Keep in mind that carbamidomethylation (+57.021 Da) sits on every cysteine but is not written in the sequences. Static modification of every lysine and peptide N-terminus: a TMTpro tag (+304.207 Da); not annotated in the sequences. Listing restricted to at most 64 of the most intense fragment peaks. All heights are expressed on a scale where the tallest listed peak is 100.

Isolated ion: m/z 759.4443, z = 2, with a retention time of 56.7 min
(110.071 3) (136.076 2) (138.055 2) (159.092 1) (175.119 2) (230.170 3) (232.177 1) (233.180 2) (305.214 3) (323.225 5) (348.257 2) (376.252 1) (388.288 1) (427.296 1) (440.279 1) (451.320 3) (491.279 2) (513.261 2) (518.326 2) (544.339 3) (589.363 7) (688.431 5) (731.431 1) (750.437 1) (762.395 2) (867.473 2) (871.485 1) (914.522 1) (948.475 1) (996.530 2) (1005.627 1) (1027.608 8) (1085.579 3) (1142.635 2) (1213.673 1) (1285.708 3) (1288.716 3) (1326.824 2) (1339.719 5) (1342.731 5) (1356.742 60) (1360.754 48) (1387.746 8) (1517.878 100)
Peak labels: 451.320 is y1 +K | 914.522 is y6 | 1027.608 is y7 +L | 1142.635 is y8 +D | 376.252 is b1 +A | 491.279 is b2 +D | 996.530 is b7 | 348.257 is a1 | 750.437 is precursor-H2O++ | 1517.878 is precursor | 305.214 is intact tag
Call: ADLAAVEAK, carrying a sodium ion in place of a proton (+21.982 Da) at an undetermined site
Confidence: uncertain, 40%

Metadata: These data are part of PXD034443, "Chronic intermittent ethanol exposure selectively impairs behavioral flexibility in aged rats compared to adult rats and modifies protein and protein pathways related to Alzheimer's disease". The sample analysed here came from Rattus norvegicus. Recorded for this sample: material: hippocampus; time: aged (70 weeks old at start); tmt mix: ethanol gavage and water gavage rats; fraction: 23. Proteolytic enzyme: trypsin. The mass spectrometer was Q Exactive HF.